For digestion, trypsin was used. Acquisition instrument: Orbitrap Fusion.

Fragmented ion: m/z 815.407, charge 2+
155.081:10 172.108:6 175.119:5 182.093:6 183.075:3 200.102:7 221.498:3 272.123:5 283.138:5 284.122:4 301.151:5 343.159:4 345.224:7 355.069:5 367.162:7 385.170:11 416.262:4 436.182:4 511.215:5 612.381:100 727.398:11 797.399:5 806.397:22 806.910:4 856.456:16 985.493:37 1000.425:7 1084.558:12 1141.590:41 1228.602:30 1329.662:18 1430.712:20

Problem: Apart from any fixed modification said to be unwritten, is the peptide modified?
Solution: Modifications to report: none.

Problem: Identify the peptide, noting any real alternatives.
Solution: QATTSGVEEDPVAGLR - firm, 99%

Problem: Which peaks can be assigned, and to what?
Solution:
175.119 → y1 +R
345.224 → y3 +GL
416.262 → y4 +A
612.381 → y6 +PV
856.456 → y8 +ED
985.493 → y9 +E
1084.558 → y10 +V
1141.590 → y11 +G
1228.602 → y12 +S
1329.662 → y13 +T
1430.712 → y14 +T
200.102 → b2 +QA
301.151 → b3 +T
182.093 → b2-H2O
183.075 → b2-NH3
283.138 → b3-H2O
284.122 → b3-NH3
385.170 → b4-NH3
1000.425 → b10-H2O
172.108 → a2
806.397 → prec-H2O++

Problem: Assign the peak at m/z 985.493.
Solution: m/z 985.493, ion y9, the last 9 residues (EEDPVAGLR), charge 1+.

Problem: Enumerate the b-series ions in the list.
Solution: b2 and b3.